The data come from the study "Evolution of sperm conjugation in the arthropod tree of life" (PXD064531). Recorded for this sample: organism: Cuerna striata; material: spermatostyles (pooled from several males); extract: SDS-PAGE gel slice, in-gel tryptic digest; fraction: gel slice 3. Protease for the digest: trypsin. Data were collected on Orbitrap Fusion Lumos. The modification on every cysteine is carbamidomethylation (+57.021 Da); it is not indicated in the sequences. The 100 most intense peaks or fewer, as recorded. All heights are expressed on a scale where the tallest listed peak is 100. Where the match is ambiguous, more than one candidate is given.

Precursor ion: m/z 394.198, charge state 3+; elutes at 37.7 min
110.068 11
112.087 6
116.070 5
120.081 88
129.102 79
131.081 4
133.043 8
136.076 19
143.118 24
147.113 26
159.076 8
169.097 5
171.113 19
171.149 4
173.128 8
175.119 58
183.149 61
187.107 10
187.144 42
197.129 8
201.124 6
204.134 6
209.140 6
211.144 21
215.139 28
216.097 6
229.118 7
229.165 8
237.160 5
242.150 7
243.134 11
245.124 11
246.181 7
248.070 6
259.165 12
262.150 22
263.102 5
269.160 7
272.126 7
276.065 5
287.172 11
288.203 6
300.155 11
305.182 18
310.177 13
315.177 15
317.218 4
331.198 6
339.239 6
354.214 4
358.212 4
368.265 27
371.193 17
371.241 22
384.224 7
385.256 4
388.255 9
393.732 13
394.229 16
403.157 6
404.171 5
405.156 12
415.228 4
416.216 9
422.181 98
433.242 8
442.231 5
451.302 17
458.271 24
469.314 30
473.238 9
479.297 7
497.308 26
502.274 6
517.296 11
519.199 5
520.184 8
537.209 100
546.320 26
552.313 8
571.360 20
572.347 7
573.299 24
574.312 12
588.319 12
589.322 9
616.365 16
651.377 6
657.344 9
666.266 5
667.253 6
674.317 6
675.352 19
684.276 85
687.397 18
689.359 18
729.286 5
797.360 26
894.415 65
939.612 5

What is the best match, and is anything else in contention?
1. TGKPIFDCSR - 99%

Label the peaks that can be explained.
| m/z | ion |
|---|---|
| 537.21 | y4 |
| 422.18 | y3 |
| 120.08 | imm(F) |
| 684.28 | y5 |
| 894.42 | y7 |
| 183.15 | internal-PI-CO |
| 175.12 | y1 |
| 469.31 | a5 |
| 797.36 | y6 |
| 497.31 | b5 |
| 262.15 | y2 |
| 211.14 | internal-PI |
| 405.16 | y3-NH3 |
| 245.12 | y2-NH3 |
| 287.17 | b3 |
| 473.24 | internal-PIFD |
| 133.04 | imm(C(cam)) |
| 520.18 | y4-NH3 |
| 159.08 | b2 |
| 479.30 | b5-H2O |
| 384.22 | b4 |
| 269.16 | b3-H2O |
| 667.25 | y5-NH3 |
| 112.09 | imm(R-NH3) |
| 339.24 | internal-KPI |
| 248.07 | internal-CS |
| 519.20 | y4-H2O |
| 666.27 | y5-H2O |
| 404.17 | y3-H2O |
| 263.10 | internal-FD |
| 276.07 | internal-DC |
| 358.21 | internal-PIF |
| 131.08 | a2 |

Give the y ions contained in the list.
y1, y2, y3, y4, y5, y6 and y7.

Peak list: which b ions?
b2, b3, b4 and b5.

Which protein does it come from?
Sulfhydryl oxidase (g.17707, A0A1B6FVG7, Cuerna arida), residues 144 to 153; the same sequence is also encoded elsewhere (other genes: 1).